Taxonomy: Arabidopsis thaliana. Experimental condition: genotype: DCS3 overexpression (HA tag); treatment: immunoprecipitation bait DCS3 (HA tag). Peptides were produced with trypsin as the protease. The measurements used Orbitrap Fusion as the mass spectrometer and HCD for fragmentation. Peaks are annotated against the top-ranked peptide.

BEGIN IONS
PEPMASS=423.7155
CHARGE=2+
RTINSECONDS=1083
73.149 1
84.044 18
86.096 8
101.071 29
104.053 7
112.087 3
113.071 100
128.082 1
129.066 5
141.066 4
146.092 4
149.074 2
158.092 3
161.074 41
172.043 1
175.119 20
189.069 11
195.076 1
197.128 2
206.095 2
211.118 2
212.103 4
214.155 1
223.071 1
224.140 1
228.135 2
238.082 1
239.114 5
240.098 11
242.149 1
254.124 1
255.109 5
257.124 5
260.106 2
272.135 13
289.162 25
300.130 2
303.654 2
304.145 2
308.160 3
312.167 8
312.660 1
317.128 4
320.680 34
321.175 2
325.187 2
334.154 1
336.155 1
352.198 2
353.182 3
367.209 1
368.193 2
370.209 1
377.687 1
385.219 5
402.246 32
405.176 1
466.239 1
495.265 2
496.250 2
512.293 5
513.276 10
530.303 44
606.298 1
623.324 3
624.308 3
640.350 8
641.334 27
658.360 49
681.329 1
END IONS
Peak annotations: 175.12 -> y1 +R; 289.16 -> y2 +N; 402.25 -> y3 +L; 530.30 -> y4 +Q; 658.36 -> y5 +Q; 189.07 -> b2 +GM; 317.13 -> b3 +Q; 158.09 -> y1-NH3; 272.14 -> y2-NH3; 385.22 -> y3-NH3; 512.29 -> y4-H2O; 513.28 -> y4-NH3; 641.33 -> y5-NH3; 321.18 -> y5-NH3 2+; 161.07 -> a2; 214.16 -> int QL-CO; 228.14 -> int LN; 242.15 -> int QL; 257.12 -> int QQ; 260.11 -> int MQ; 370.21 -> int QQL; 84.04 -> imm. Q-NH3; 86.10 -> imm. L/I; 101.07 -> imm. Q; 104.05 -> imm. M; 112.09 -> imm. R-NH3
Ranking: {"GMQQLNR": "99%"}
PTMs: none
Cleavages seen: 5 of 6
Precursor neutral mass: 845.416 Da
Stretches of unproven order: G1-M2